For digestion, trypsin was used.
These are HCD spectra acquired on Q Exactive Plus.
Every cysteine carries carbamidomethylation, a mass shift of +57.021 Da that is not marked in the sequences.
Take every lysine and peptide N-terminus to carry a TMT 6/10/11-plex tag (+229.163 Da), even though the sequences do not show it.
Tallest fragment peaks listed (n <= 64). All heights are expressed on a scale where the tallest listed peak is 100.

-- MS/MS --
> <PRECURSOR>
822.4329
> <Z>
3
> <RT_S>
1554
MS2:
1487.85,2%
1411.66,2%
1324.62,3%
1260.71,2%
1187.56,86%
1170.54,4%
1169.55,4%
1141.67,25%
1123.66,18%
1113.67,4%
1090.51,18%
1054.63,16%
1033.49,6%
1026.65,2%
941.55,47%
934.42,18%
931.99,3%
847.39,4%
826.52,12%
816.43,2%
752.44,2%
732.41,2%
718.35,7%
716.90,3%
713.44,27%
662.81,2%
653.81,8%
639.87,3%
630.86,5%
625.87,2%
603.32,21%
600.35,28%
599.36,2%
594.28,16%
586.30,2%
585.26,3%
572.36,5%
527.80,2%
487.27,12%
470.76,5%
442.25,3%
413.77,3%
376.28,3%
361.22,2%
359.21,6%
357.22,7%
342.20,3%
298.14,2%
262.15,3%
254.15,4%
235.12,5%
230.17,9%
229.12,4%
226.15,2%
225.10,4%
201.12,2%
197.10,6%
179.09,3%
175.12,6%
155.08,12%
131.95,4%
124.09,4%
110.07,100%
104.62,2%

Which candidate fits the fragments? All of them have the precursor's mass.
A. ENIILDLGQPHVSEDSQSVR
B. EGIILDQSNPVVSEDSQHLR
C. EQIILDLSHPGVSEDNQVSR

C, sequence EQIILDLSHPGVSEDNQVSR. b and y ions matched to peaks: 3 for A, 2 for B and 25 for C.

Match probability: 99%
Annotated peaks:
175.12: y1
262.15: y2
361.22: y3
603.32: y5
718.35: y6
847.39: y7
934.42: y8
1033.49: y9
1090.51: y10
1187.56: y11
594.28: y11++
1324.62: y12
662.81: y12++
1411.66: y13
359.21: b1
487.27: b2
600.35: b3
713.44: b4
826.52: b5
941.55: b6
1054.63: b7
1141.67: b8
639.87: b9++
716.90: b11++
931.99: b15++
586.30: y5-NH3
1169.55: y11-H2O
1170.54: y11-NH3
653.81: y12-H2O++
1123.66: b8-H2O
1260.71: b9-H2O
630.86: b9-H2O++
572.36: a3
1113.67: a8
816.43: parent-H2O+++
155.08: internal-PG
197.10: internal-SH-CO
201.12: internal-LS
225.10: internal-SH
229.12: internal-LD
235.12: internal-HP
254.15: internal-PGV
342.20: internal-ILD
110.07: Imm-H
230.17: tag ion